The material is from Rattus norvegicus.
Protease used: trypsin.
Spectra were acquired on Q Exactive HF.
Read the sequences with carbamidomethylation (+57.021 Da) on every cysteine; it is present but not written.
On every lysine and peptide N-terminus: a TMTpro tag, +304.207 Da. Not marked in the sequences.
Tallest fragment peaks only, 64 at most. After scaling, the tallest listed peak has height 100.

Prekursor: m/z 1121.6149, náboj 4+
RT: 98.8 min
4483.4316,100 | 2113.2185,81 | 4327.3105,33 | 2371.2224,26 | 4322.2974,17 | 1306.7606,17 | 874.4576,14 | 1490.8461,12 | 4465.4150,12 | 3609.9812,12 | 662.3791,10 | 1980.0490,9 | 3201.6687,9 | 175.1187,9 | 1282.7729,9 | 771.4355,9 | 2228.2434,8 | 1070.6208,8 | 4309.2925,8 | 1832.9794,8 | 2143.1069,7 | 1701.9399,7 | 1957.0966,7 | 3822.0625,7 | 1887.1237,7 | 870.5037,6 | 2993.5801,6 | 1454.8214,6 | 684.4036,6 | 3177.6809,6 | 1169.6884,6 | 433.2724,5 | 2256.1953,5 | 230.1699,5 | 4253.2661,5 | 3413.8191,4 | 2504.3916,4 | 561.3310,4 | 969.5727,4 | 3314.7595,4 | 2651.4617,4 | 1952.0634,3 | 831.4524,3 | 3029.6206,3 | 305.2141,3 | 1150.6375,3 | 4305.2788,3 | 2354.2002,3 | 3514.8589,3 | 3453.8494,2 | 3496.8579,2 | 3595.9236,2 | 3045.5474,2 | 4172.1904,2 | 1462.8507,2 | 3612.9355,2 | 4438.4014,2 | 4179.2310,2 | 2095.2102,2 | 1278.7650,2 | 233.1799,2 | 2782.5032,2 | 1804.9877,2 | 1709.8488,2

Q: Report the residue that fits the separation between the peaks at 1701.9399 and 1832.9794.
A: The gap amounts to 131.0395; the matching residue is methionine (M) at residue mass 131.0405.

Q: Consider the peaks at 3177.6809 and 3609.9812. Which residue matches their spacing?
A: The observed gap, 432.3003, agrees with the residue mass of lysine (K) with a TMTpro tag, 432.3021.

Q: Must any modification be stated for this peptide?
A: Modifications to report: none.

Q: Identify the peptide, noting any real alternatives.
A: QQTPDKPSPNMFYIDPEKGDIVTVVSPALLDR, 99%

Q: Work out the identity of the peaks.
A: 175.12 -> y1, 305.21 -> whole tag, 433.27 -> b1, 561.33 -> b2, 662.38 -> b3, 684.40 -> y6, 771.44 -> y7, 831.45 -> internal PEKGD, 870.50 -> y8, 874.46 -> b5, 969.57 -> y9, 1070.62 -> y10, 1169.69 -> y11, 1278.77 -> a6, 1282.77 -> y12, 1306.76 -> b6, 1454.82 -> y14, 1462.85 -> a8, 1490.85 -> b8, 1701.94 -> b10, 1804.99 -> a11, 1832.98 -> b11, 1887.12 -> y15, 1952.06 -> a12, 1980.05 -> b12, 2095.21 -> y17-18, 2113.22 -> y17, 2143.11 -> b13, 2228.24 -> y18, 2256.20 -> b14, 2354.20 -> b15-17, 2371.22 -> b15, 2504.39 -> y20, 2651.46 -> y21, 2782.50 -> y22, 2993.58 -> y24, 3029.62 -> b18, 3177.68 -> y26, 3201.67 -> b20, 3314.76 -> b21, 3413.82 -> b22, 3496.86 -> b23-18, 3514.86 -> b23, 3595.92 -> b24-18, 3609.98 -> y27, 3822.06 -> y29, 4309.29 -> b31, 4483.43 -> p

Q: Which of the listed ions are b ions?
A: b1, b2, b3, b5, b6, b8, b10, b11, b12, b13, b14, b15, b18, b20, b21, b22, b23 and b31.